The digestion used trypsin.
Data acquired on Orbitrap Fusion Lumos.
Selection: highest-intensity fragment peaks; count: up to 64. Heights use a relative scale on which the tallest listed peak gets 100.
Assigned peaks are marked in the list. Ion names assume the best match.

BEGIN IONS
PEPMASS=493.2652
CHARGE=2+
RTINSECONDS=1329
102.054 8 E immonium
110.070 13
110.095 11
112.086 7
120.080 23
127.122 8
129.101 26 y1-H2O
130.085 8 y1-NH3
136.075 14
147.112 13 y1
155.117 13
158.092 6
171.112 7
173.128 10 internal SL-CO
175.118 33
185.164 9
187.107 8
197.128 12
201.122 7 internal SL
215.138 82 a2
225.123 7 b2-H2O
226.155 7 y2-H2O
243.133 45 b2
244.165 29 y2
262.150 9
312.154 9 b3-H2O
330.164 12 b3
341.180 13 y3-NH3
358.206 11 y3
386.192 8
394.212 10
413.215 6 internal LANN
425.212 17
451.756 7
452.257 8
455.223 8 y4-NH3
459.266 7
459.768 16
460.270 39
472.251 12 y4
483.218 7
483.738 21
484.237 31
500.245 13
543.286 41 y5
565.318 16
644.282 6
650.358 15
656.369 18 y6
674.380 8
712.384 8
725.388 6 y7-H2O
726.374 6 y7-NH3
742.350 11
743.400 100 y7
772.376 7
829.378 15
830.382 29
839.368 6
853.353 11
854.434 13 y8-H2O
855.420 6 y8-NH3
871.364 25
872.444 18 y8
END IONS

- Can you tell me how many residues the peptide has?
  Residues: 9.

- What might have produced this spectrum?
  LESLANNPK
Certainty: very strong
Other candidates: none

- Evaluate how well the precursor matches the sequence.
  By calculation the m/z is 493.2693, which means an error of -8.3 ppm.

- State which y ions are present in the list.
  y1, y2, y3, y4, y5, y6, y7 and y8.

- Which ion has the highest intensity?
  The peak at m/z 743.400 comes from y7, that is, the last 7 residues (SLANNPK), charge 1+.

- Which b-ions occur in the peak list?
  b2 and b3.